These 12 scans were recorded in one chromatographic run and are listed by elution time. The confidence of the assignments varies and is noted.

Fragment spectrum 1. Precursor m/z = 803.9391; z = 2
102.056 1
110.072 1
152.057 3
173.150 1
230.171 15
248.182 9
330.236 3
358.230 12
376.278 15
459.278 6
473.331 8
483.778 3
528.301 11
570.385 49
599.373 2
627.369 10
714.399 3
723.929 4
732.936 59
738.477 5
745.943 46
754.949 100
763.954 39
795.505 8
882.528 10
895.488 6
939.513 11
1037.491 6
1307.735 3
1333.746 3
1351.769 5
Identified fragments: 376.28 y1 +K(tmt), 473.33 y2 +P, 570.39 y3 +P, 738.48 y5 +PA, 882.53 y7 +SG, 358.23 b1 +(tmt)-Q, 459.28 b2 +T, 1037.49 b8, 528.30 b3-H3PO4, 627.37 b4-H3PO4, 714.40 b5-H3PO4, 939.51 b8-H3PO4, 330.24 a1, 754.95 p-H3PO4^2, 230.17 cleaved tag
Hits:
1) (tmt)-QTS(ph)VSGPAPPK(tmt), 95%
Formula: C62[13C]8H118N15[15N]2O23P
Calculated mass: 1605.8533 Da
Measured neutral mass: 1605.864 Da

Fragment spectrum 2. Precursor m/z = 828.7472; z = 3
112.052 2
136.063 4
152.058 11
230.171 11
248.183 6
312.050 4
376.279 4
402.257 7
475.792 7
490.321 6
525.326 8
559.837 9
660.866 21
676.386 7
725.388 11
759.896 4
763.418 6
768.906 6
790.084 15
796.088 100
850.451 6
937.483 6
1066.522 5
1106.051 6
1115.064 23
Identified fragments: 376.28 y1 +K(tmt), 490.32 y2 +N, 676.39 y4 +GE, 763.42 y5 +S, 850.45 y6 +S, 937.48 y7 +S, 1066.52 y8 +E, 402.26 b3^2 +(tmt)-SK(tmt)E, 475.79 b4^2 +F, 525.33 b5^2 +V, 559.84 b6-H3PO4^2, 660.87 b8-H3PO4^2, 725.39 b9-H3PO4^2, 768.91 b10-H3PO4^2, 796.09 p-H3PO4^3, 230.17 cleaved tag
Hits:
1) (tmt)-SK(tmt)EFVS(ph)SDESSSGENK(tmt), 90%
2) (tmt)-SK(tmt)EFVSS(ph)DESSSGENK(tmt), 10%
The doubt is over which residue is modified.
Formula: C93[13C]12H170N22[15N]3O41P
Calculated mass: 2483.2037 Da
Measured neutral mass: 2483.220 Da

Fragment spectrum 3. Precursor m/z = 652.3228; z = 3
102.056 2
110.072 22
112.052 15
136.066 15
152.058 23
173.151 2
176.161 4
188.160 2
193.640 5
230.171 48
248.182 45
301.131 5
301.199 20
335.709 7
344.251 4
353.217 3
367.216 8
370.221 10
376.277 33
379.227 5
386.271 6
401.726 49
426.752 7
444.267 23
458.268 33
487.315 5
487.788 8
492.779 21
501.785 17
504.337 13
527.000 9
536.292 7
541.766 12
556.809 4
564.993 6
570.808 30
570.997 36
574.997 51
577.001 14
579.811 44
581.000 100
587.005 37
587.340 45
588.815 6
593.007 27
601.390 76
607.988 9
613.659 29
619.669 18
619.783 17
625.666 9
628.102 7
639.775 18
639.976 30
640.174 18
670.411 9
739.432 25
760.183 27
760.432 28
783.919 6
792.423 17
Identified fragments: 376.28 y1 +K(tmt), 504.34 y2 +Q, 601.39 y3 +P, 301.20 y3^2, 386.27 b1 +(tmt)-R, 193.64 b1^2, 367.22 b4^2 +YPS, 487.32 y2-NH3, 670.41 y4-H3PO4, 335.71 y4-H3PO4^2, 379.23 y5-H3PO4^2, 401.73 b5-H3PO4^2, 458.27 b6-H3PO4^2, 501.79 b7-H3PO4^2, 541.77 b7-H2O^2, 619.67 p-H3PO4^3, 230.17 cleaved tag
Hits:
1) (tmt)-RYPSS(ph)ISSS(ph)PQK(tmt), 95%
Formula: C73[13C]8H135N19[15N]2O30P2
Calculated mass: 1953.9368 Da
Measured neutral mass: 1953.947 Da

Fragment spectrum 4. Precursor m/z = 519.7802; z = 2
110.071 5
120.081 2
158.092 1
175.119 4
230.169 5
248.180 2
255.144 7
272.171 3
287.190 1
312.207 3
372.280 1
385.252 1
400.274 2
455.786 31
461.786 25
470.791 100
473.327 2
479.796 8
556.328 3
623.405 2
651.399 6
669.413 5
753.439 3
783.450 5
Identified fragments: 175.12 y1 +R, 272.17 y2 +P, 385.25 y3 +L, 287.19 b1 +(tmt)-G, 400.27 b2 +I, 158.09 y1-NH3, 255.14 y2-NH3, 556.33 b4-H3PO4, 669.41 b5-H3PO4, 372.28 a2, 470.79 p-H3PO4^2, 230.17 cleaved tag
Hits:
1) (tmt)-GISS(ph)LPR, 55%
2) (tmt)-GIS(ph)SLPR, 45%
The doubt is over which residue is modified.
Measured neutral mass: 1037.546 Da

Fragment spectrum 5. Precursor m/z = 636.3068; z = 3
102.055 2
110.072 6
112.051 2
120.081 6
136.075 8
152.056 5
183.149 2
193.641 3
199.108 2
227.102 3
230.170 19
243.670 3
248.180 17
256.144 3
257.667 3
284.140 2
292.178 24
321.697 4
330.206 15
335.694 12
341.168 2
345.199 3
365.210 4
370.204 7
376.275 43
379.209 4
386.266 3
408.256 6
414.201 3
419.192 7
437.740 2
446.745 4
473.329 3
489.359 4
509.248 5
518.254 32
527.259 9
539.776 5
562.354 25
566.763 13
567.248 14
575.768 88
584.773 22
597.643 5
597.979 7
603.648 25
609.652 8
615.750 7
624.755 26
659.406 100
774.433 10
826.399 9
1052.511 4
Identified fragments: 376.28 y1 +K(tmt), 562.35 y2 +W, 659.41 y3 +P, 330.21 y3^2, 774.43 y4 +D, 1052.51 y6 +YD, 386.27 b1 +(tmt)-R, 193.64 b1^2, 257.67 b2^2 +Q, 341.17 b3^2 +S(ph), 567.25 b7^2, 624.76 b8^2 +D, 321.70 y3-NH3^2, 292.18 b3-H3PO4^2, 335.69 b4-H3PO4^2, 379.21 b5-H3PO4^2, 419.19 b5-H2O^2, 518.25 b7-H3PO4^2, 575.77 b8-H3PO4^2, 615.75 b8-H2O^2, 603.65 p-H3PO4^3, 256.14 internal PW-CO, 284.14 internal PW, 136.08 imm. Y, 230.17 cleaved tag
Hits:
1) (tmt)-RQS(ph)SSYDDPWK(tmt), 95%
Formula: C75[13C]8H126N19[15N]2O28P
Calculated mass: 1905.9028 Da
Measured neutral mass: 1905.899 Da

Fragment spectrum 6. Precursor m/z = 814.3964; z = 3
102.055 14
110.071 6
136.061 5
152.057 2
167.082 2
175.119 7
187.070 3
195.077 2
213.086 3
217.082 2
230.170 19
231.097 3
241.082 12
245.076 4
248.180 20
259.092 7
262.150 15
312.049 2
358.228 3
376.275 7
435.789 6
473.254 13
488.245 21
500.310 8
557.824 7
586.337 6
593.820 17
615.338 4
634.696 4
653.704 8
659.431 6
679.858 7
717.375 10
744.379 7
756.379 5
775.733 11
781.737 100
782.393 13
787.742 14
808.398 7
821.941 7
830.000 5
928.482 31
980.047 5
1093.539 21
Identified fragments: 175.12 y1 +R, 262.15 y2 +S, 488.25 y4 +PE, 358.23 b1 +(tmt)-Q, 473.25 b2 +D, 586.34 b3 +I, 717.38 b4 +M, 821.94 b10^2, 593.82 y9-H3PO4^2, 928.48 b13-H3PO4^2, 781.74 p-H3PO4^3, 808.40 p-H2O^3, 217.08 internal ES, 102.06 imm. E, 230.17 cleaved tag
Hits:
1) (tmt)-QDIMPEVDK(tmt)QSGS(ph)PESR, 90%
2) (tmt)-QDIMPEVDK(tmt)QS(ph)GSPESR, 10%
The doubt is over which residue is modified.
Formula: C93[13C]8H168N25[15N]2O38PS
Calculated mass: 2440.1711 Da
Measured neutral mass: 2440.167 Da

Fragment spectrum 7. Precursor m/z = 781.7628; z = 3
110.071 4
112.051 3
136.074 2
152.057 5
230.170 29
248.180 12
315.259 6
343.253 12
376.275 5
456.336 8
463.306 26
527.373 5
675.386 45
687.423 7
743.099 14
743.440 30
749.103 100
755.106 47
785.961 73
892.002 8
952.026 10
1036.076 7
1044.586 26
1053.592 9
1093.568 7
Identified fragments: 376.28 y1 +K(tmt), 463.31 y2 +S, 675.39 y4 +PD, 343.25 b1 +(tmt)-I, 456.34 b2 +L, 527.37 b3 +A, 743.44 b5 +TD, 687.42 b9^2, 952.03 y14-H3PO4^2, 785.96 b11-H3PO4^2, 892.00 b13-H3PO4^2, 315.26 a1, 749.10 p-H3PO4^3, 230.17 cleaved tag
Hits:
1) (tmt)-ILATDVSSK(tmt)NT(ph)PDSK(tmt), 95%
Formula: C90[13C]12H175N21[15N]3O35P
Calculated mass: 2342.2703 Da
Measured neutral mass: 2342.267 Da

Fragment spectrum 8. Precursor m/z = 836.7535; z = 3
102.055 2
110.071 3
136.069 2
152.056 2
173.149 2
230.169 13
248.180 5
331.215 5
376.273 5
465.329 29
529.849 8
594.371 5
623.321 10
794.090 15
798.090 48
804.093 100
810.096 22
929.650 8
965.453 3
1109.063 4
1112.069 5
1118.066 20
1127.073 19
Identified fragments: 376.27 y1 +K(tmt), 929.65 y4 +PVK(tmt), 465.33 y4^2, 529.85 y5^2 +E, 594.37 y6^2 +E, 331.22 b1 +(tmt)-T, 623.32 b3 +YE, 965.45 b6-H3PO4, 804.09 p-H3PO4^3, 102.06 imm. E, 230.17 cleaved tag
Hits:
1) (tmt)-TYEWS(ph)SEEEEPVK(tmt)K(tmt), 55%
2) (tmt)-TYEWSS(ph)EEEEPVK(tmt)K(tmt), 40%
The doubt is over which residue is modified.
Measured neutral mass: 2507.239 Da

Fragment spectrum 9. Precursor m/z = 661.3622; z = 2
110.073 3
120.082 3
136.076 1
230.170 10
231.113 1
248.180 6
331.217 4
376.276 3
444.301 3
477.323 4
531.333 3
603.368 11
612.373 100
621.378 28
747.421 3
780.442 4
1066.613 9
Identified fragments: 376.28 y1 +K(tmt), 477.32 y2 +T, 331.22 b1 +(tmt)-T, 444.30 b2 +L, 531.33 b3 +S, 780.44 y5-H3PO4, 747.42 b5-H3PO4, 612.37 p-H3PO4^2, 120.08 imm. F, 230.17 cleaved tag
Hits:
1) (tmt)-TLSFS(ph)TK(tmt), 98%
Formula: C51[13C]8H99N10[15N]2O19P
Calculated mass: 1320.7096 Da
Measured neutral mass: 1320.710 Da

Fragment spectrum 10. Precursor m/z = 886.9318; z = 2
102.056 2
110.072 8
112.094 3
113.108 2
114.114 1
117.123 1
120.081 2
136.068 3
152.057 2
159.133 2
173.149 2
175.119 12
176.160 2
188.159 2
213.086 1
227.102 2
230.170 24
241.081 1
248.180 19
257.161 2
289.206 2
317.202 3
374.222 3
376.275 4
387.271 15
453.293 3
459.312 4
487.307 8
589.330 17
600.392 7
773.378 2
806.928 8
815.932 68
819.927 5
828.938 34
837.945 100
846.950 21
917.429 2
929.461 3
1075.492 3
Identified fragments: 175.12 y1 +R, 387.27 y3 +LV, 589.33 y5 +SD, 317.20 b1 +(tmt)-S, 374.22 b2 +G, 487.31 b3 +L, 600.39 b4 +L, 257.16 y2-NH3, 773.38 y7-H3PO4, 1075.49 y10-H3PO4, 289.21 a1, 459.31 a3, 837.95 p-H3PO4^2, 230.17 cleaved tag
Hits:
1) (tmt)-SGLLNSTS(ph)DSDLVR, 55%
2) (tmt)-SGLLNS(ph)TSDSDLVR, 25%
3) (tmt)-SGLLNST(ph)SDSDLVR, 15%
The doubt is over which residue is modified.
Measured neutral mass: 1771.849 Da

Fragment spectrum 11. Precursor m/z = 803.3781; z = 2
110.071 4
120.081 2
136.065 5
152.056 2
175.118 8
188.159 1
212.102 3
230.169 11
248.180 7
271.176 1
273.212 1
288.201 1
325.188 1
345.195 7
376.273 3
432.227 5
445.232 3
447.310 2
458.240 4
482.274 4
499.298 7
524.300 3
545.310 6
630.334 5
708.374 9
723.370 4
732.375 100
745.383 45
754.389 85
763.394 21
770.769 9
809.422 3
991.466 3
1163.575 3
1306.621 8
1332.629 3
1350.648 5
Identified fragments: 175.12 y1 +R, 288.20 y2 +L, 499.30 y4 +PN, 630.33 y5 +M, 345.20 b1 +(tmt)-D, 432.23 b2 +S, 545.31 b3 +L, 708.37 b4 +Y, 809.42 b5 +T, 271.18 y2-NH3, 482.27 y4-NH3, 1163.58 y10-H3PO4, 754.39 p-H3PO4^2, 325.19 internal PNL, 230.17 cleaved tag
Hits:
1) (tmt)-DSLYTS(ph)MPNLR, 95%
Formula: C63[13C]4H110N16[15N]O24PS
Calculated mass: 1604.7472 Da
Measured neutral mass: 1604.742 Da

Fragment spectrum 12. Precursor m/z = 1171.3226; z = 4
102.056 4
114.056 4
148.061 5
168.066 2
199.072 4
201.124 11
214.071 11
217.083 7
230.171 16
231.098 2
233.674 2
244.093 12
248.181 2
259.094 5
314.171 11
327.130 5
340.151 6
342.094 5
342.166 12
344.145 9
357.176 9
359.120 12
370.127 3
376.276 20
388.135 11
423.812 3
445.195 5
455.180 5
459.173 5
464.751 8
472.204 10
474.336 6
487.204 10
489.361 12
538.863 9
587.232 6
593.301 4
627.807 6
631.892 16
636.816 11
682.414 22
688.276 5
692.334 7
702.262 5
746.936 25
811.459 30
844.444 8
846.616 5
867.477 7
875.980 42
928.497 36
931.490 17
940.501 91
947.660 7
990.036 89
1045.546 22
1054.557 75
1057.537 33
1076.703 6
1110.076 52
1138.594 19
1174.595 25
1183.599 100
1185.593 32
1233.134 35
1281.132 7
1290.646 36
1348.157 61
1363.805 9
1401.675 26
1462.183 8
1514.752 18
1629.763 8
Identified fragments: 376.28 y1 +K(tmt), 489.36 y2 +L, 846.62 y3 +K(tmt), 423.81 y3^2, 947.66 y4 +T, 474.34 y4^2, 1076.70 y5 +E, 538.86 y5^2, 631.89 y7^2 +GE, 682.41 y8^2 +T, 746.94 y9^2 +E, 811.46 y10^2 +E, 875.98 y11^2 +E, 940.50 y12^2 +E, 990.04 y13^2 +V, 1054.56 y14^2 +E, 931.49 y12-H2O^2, 1045.55 y14-H2O^2, 1110.08 y15-H2O^2, 199.07 internal SE-H2O, 217.08 internal SE, 231.10 internal ET, 244.09 internal DQ, 259.09 internal EE, 344.15 internal DID, 357.18 internal LDQ, 359.12 internal DQD, 370.13 internal EEE-H2O, 388.14 internal EEE, 445.20 internal SELD, 459.17 internal DLDD, 472.20 internal LDQD, 487.20 internal EEVE, 102.06 imm. E, 230.17 cleaved tag
Hits:
1) (ac)-MADIDNK(tmt)EQSELDQDLDDVEEVEEEETGEETK(tmt)LK(tmt), 90%
Formula: C187[13C]12H320N43[15N]3O80S
Calculated mass: 4681.2420 Da
Measured neutral mass: 4681.261 Da

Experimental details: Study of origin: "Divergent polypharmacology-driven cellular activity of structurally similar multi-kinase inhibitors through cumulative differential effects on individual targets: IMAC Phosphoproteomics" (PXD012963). Sample source (organism): Homo sapiens. The study compares two structurally related multi-kinase inhibitors, foretinib and cabozantinib, in lung cancer cells to explain their different anticancer activity. This dataset holds IMAC phosphoproteomics of H1155 cells treated with either drug or DMSO in duplicate, with all six samples combined in one TMT 6-plex pool and split into fractions. H1155 cells treated 3 h with 1 µM drug or DMSO; TMT 6-plex labelling, basic pH reversed-phase fractionation into 12 fractions, IMAC phosphopeptide enrichment; nano C18 LC, 120 min gradient, Q Exactive Plus data-dependent MS/MS. Experimental condition: strain: NCI-H1155; material: cells; health: lung cancer cell line; dose: 1 µM; time: 3 h; extract: IMAC phosphopeptide enrichment; tmt channels: DMSO vehicle, foretinib, cabozantinib (duplicates each). Peptides were generated by digestion with trypsin.